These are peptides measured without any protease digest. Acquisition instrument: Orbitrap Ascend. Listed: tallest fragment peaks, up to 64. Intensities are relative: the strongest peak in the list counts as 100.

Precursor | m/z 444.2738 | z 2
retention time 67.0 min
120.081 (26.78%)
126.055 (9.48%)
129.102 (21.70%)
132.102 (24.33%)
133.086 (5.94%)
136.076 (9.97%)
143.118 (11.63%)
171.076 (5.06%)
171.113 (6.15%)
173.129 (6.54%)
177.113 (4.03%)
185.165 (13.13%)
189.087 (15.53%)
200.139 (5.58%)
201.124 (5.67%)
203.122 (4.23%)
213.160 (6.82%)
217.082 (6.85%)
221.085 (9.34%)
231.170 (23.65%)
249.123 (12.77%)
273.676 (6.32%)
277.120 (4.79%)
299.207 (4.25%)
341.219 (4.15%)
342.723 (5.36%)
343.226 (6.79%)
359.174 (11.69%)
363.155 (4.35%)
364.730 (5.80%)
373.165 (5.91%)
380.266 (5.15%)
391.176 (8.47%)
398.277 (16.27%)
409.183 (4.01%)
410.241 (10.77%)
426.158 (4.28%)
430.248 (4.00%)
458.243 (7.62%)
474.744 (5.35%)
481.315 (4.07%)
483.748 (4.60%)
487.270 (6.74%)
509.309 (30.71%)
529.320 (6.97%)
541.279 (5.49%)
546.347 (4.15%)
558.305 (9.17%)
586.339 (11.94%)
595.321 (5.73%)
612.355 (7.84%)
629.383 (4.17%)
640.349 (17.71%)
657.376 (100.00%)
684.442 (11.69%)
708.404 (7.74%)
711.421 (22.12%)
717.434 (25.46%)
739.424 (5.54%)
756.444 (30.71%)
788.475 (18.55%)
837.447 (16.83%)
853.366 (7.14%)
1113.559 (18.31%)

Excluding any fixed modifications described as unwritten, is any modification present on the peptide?
No modifications to list.

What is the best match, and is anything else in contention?
VAKVMQVL (prob. 99%)

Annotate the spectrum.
[(132.102, "y1"), (143.118, "a2"), (171.113, "b2"), (213.160, "y2-H2O"), (231.170, "y2"), (299.207, "b3"), (341.219, "y3-H2O"), (359.174, "int. VMQ"), (380.266, "b4-H2O"), (398.277, "b4"), (430.248, "int. AKVM"), (458.243, "int. VMQV"), (487.270, "int. KVMQ"), (529.320, "b5"), (629.383, "a6"), (640.349, "b6-NH3"), (657.376, "b6"), (717.434, "y6"), (739.424, "b7-NH3"), (756.444, "b7"), (788.475, "y7")]
Probably co-isolated: SEFEELERKY [z=3] - b2 217.082, y4 595.321, y5 708.404, y6 837.447, y8 1113.559